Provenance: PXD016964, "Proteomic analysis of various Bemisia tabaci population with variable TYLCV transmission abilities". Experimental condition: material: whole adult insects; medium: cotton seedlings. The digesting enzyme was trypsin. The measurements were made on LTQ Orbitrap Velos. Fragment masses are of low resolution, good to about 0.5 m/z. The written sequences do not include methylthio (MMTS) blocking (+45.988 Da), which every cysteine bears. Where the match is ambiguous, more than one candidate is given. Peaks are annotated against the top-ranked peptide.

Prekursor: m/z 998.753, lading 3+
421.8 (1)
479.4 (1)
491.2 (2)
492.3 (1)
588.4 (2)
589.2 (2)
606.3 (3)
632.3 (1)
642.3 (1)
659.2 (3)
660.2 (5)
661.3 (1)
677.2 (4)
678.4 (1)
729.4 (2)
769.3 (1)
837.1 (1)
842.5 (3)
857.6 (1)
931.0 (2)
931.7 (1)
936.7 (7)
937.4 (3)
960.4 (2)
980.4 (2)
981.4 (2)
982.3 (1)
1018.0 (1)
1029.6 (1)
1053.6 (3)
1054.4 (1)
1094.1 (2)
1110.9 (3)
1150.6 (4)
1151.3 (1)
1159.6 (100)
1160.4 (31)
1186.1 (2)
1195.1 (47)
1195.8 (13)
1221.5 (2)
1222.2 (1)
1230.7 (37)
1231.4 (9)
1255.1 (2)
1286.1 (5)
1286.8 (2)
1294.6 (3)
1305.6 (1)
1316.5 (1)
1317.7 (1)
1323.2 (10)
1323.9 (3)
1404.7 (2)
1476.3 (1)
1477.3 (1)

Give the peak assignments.
b(6)-NH3+: 589.2
b(6)+: 606.3
b(7)-NH3+: 660.2
b(7)-NH3+ M+1: 661.3
b(7)+: 677.2
b(7)+ M+1: 678.4
y(6)+: 729.4
y(7)+: 842.5
y(18)++: 1053.6
y(19)++: 1110.9
y(20)-H2O++: 1150.6
y(20)++: 1159.6
y(21)-H2O++: 1186.1
y(21)++: 1195.1
y(22)++: 1230.7
y(23)++: 1294.6
y(24)++: 1323.2
y(25)++: 1404.7

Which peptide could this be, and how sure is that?
GEYGQAAPDADTEEEDEDDDLPKKDEL - near certain

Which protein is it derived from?
Protein disulfide-isomerase (BEMITA_LOCUS9406, A0A9P0AFJ2), residues 472 to 498.

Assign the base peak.
m/z 1159.6 is y(20)++: the last 20 residues (PDADTEEEDEDDDLPKKDEL), charge 2+.

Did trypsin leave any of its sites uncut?
2, located after K23 and K24.

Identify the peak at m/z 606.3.
m/z 606.3 is identified as b(6)+, representing the first 6 residues (GEYGQA), charge 1+.